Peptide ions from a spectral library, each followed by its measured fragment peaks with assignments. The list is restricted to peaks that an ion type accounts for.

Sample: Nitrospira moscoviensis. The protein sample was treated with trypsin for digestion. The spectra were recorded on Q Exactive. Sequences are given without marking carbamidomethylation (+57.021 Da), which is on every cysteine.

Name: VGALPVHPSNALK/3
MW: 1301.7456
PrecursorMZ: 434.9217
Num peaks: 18
110.071 100 H immonium
129.102 33 a2
130.086 20 y1-NH3
147.112 23 y1
157.097 32 b2
228.134 17 b3
334.186 17 PVH internal
370.171 9 PSNA internal
383.712 33 y7++
478.244 8 b10-NH3++
481.770 33 y9++
483.255 6 PSNAL internal
486.766 7 b10++
532.307 10 y5
538.312 11 y10++
629.360 69 y6
766.411 20 y7
962.532 20 y9
Probability: 99%